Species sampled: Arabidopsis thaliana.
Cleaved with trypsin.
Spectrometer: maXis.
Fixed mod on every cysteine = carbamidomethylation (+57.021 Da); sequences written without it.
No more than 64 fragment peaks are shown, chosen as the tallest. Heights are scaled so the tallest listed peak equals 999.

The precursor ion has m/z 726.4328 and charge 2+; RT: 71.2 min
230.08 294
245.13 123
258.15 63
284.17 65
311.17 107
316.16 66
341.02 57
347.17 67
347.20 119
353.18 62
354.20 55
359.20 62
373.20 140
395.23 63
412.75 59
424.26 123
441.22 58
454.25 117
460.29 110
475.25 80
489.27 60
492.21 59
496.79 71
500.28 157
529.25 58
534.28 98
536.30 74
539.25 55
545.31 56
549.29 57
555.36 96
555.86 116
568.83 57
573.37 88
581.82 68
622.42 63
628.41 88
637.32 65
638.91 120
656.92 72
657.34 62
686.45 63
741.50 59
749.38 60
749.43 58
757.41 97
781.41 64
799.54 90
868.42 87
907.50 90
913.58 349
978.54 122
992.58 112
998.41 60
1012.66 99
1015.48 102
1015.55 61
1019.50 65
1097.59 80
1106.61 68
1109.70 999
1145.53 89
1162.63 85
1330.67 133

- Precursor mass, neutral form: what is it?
  The expression (m/z − 1.00728) × 2 evaluates to 1450.851 Da.

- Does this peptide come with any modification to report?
  Nope.

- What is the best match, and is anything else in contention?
  DNLPVNLLLIATR (confidence 99%)

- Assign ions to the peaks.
  230.08 = b2; 347.20 = y3; 424.26 = int NLPV; 460.29 = y4; 555.36 = y10++; 555.86 = y10++ M+1; 573.37 = y5; 686.45 = y6; 749.38 = b7-NH3; 799.54 = y7; 913.58 = y8; 992.58 = b9; 1012.66 = y9; 1109.70 = y10

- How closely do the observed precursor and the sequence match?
  The theoretical value, m/z 726.4327, yields a relative error of +0.2 ppm.